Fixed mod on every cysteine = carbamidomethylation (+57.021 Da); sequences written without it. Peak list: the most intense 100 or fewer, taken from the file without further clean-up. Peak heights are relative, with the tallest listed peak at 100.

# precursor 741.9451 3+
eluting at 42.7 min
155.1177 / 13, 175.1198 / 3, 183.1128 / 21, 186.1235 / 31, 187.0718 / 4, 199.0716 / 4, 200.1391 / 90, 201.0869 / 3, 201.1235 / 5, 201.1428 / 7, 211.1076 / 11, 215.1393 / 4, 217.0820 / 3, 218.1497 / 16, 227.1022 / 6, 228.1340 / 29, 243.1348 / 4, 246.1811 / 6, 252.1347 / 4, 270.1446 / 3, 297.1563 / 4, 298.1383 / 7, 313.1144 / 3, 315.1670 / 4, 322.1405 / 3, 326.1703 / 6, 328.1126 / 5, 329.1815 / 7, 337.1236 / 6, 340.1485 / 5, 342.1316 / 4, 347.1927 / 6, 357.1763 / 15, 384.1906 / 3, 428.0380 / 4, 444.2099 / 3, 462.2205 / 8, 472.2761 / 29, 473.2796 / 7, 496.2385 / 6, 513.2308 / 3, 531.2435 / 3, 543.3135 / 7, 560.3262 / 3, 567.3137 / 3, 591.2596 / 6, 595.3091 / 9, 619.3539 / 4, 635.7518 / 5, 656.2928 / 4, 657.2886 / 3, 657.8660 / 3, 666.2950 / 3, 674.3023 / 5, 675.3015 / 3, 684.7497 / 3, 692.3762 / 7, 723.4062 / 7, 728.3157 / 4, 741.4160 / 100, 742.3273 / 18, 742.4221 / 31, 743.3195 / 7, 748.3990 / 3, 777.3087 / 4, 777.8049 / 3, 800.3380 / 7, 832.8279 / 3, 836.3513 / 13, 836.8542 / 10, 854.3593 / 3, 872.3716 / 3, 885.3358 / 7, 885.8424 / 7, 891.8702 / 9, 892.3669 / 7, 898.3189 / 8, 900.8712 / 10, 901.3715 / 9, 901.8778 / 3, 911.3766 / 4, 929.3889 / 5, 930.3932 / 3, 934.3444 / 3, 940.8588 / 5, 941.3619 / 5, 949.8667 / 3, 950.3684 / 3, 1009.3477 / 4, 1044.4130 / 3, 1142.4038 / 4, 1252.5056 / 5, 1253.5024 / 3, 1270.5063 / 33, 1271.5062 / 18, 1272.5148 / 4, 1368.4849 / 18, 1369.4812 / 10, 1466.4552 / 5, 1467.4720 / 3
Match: NLESEGKPEDEGS[Phospho]T[Phospho]EDEAK
Confidence in the match: 0.99
PTMs: phosphorylation on S13 and phosphorylation on T14
Formula: C82H132N22O46P2
Cleavages seen: 8 of 18
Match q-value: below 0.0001
Observed mass: 2222.813 Da
Order not shown by the fragments: N1-L2, E5-K7, P8-T14, A18-K19
Fragment matches: 218.1497 is y2, 347.1927 is y3, 462.2205 is y4, 591.2596 is y5, 1466.4552 is y12, 934.3444 is y16^2+, 228.1340 is b2, 357.1763 is b3, 444.2099 is b4, 201.1235 is y2-NH3, 674.3023 is y6-H3PO4, 898.3189 is y8-H3PO4, 1142.4038 is y10-H3PO4, 1368.4849 is y12-H3PO4, 684.7497 is y12-H3PO4^2+, 777.3087 is y14-H3PO4^2+, 885.3358 is y16-H3PO4^2+, 949.8667 is y17-H3PO4^2+, 211.1076 is b2-NH3, 340.1485 is b3-NH3, 832.8279 is b15-H3PO4^2+, 200.1391 is a2, 329.1815 is a3, 186.1235 is int(GK), 187.0718 is int(EG), 199.0716 is int(ES-H2O), 201.0869 is int(EA), 215.1393 is int(LE-CO), 217.0820 is int(ES), 227.1022 is int(PE), 243.1348 is int(LE), 297.1563 is int(EGK-H2O), 315.1670 is int(EGK), 342.1316 is int(PED), 201.1428 is a2 13C, 675.3015 is y6-H3PO4 13C, 777.8049 is y14-H3PO4^2+ 13C, 885.8424 is y16-H3PO4^2+ 13C, 950.3684 is y17-H3PO4^2+ 13C, 1369.4812 is y12-H3PO4 13C

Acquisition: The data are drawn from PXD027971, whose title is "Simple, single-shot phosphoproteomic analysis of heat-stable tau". Species listed for the study: Macaca mulatta and Rattus norvegicus. Sample conditions: material: dorsolateral prefrontal cortex; time: 28.6 years of age; age group: aged; extract: heat-stable fraction, TiO2 phosphopeptide enrichment. Digestion was done with trypsin. Spectra from Q Exactive.